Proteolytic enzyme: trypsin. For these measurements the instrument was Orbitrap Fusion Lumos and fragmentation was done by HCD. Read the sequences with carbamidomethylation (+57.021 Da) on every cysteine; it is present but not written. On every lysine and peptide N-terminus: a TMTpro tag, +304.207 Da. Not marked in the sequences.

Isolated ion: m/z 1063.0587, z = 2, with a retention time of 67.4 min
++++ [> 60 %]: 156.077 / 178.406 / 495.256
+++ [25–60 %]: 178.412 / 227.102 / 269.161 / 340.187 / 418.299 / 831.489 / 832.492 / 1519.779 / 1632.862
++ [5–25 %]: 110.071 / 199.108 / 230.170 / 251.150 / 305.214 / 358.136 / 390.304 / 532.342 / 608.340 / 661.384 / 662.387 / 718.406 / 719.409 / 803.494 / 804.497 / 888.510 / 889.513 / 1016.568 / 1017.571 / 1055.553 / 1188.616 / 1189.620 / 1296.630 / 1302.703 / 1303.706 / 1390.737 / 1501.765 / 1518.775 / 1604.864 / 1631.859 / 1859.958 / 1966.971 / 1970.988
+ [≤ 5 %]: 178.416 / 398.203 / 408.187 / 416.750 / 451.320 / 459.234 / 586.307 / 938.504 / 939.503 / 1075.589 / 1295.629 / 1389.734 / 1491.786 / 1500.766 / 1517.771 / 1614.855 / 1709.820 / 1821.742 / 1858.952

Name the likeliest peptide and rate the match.
1. INEGIGQGDLSELPELH - 0.99

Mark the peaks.
y1	156.077
y4	495.256
y2	269.161
b5	831.489
internal PE	227.102
b1	418.299
internal ELP	340.187
immonium H	110.071
b4	718.406
b3	661.384
b2	532.342
b9	1188.616
y5	608.340
cleaved tag	305.214
a1	390.304
internal GQGD	358.136
internal PE-CO	199.108
b7	1016.568
b6	888.510
y2-H2O	251.150
a5	803.494
y3	398.203
b12	1517.771

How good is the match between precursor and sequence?
The calculated m/z is 1063.0585, so the error is +0.2 ppm.

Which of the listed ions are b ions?
b1, b2, b3, b4, b5, b6, b7, b9 and b12.

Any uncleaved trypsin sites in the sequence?
It has none.

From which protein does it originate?
Peroxisomal acyl-coenzyme A oxidase 1 (ACOX1, Q15067), residues 355 to 371.